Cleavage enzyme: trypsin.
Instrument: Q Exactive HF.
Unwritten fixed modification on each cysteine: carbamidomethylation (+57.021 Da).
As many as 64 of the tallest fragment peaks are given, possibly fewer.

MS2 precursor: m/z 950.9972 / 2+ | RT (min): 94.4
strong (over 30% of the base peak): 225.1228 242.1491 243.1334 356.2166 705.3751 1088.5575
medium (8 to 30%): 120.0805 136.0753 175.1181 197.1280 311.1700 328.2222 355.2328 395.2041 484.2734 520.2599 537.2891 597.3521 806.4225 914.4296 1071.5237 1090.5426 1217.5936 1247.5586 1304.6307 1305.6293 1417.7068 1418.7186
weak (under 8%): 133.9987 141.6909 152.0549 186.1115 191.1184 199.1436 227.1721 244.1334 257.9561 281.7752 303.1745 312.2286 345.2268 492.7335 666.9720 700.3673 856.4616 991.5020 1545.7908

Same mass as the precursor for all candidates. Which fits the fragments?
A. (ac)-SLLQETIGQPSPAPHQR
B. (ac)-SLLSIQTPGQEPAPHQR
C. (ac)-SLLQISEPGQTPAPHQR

(C)
Matched b and y ions by option: 9 for A, 8 for B and 15 for C.

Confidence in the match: high, 99%
Labelled peaks:
mz,ion
175.1181,y1
225.1228,b2-H2O
227.1721,int. LL
242.1491,int. LQ
243.1334,b2
303.1745,y2
328.2222,a3
355.2328,int. LLQ
356.2166,b3
484.2734,b4
520.2599,y4-NH3
537.2891,y4
597.3521,b5
705.3751,y6
806.4225,y7
991.5020,y9
1071.5237,y10-NH3
1088.5575,y10
1217.5936,y11
1304.6307,y12
1305.6293,y12 isotope
1417.7068,y13
1418.7186,y13 isotope
1545.7908,y14